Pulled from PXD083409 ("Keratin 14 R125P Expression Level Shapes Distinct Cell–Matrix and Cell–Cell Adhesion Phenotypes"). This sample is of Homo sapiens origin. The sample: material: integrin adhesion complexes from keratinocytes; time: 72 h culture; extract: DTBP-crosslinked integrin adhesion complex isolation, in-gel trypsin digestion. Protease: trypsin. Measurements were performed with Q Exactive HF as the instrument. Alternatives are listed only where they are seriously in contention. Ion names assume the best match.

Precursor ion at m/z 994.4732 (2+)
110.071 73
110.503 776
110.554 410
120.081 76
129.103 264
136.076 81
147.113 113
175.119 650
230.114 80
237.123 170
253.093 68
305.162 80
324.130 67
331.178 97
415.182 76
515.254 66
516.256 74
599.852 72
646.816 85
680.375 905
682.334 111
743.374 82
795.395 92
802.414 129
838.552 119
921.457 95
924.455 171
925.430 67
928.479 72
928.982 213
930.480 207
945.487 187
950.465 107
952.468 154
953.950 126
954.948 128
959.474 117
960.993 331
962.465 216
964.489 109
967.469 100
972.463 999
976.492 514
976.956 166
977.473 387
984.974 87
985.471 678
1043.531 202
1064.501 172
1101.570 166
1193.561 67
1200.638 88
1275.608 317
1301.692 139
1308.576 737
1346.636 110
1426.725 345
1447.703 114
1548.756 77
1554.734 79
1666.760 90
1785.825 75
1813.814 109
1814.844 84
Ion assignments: 120.081 -> imm F, 136.076 -> imm Y, 175.119 -> y1, 237.123 -> a2, 305.162 -> y2-NH3, 646.816 -> y11++, 680.375 -> y6, 682.334 -> y12++, 795.395 -> y7, 924.455 -> y8, 985.471 -> precursor-H2O++, 1064.501 -> b10, 1193.561 -> b11, 1275.608 -> y11-NH3, 1308.576 -> b12, 1346.636 -> y12-NH3, 1447.703 -> y13-NH3, 1666.760 -> b16, 1785.825 -> a17, 1813.814 -> b17
Best hit: TYGTTTAPRDEDGSTLFR 90%
PTMs: none; Chemical formula: C84H130N24O32; Calculated mass: 1986.9283 Da; Error: +1.8 ppm; Bond coverage: 7 of 17; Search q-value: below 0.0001; Observed mass: 1986.932 Da; Residues the ladder does not order: T1-T6, P8-D10, G13-L16